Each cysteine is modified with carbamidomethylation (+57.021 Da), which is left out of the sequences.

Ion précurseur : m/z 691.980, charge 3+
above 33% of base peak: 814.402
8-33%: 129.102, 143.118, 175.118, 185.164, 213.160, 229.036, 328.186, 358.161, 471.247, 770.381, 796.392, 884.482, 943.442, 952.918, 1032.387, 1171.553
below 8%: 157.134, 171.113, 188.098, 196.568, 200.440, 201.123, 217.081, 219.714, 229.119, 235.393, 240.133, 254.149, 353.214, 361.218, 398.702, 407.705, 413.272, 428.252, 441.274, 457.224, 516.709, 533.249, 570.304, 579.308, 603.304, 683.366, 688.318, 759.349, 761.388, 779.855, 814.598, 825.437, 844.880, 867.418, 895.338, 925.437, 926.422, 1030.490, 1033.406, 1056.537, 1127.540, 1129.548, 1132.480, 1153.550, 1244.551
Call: AVSEEGASVLVHCSDGWDR (prob. 0.90)
Mods: only the fixed ones
Elemental formula: C86H132N26O32S
Bonds covered: 7 of 18
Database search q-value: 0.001
Protein match: Phosphatidylinositol-3-phosphate phosphatase MTMR7 (MTMR7, Q9Y216)
Position in protein: 326-344
Neutral mass: 2072.918 Da
Residues the ladder does not order: A1-V2, S3-E5, G6-V9, L10-V11, C13-D15, G16-D18
Assignments: [(143.118, "a2"), (171.113, "b2"), (175.118, "y1"), (240.133, "b3-H2O"), (516.709, "y8^2"), (533.249, "y4"), (779.855, "y14^2"), (895.338, "y7"), (1032.387, "y8"), (1244.551, "y10")]

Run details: The origin of the sample is Homo sapiens. Conditions of this sample: material: frontal cortex; clinical group: Alzheimer's disease. Proteolytic enzyme: trypsin. Run on Orbitrap Eclipse, fragmented with HCD.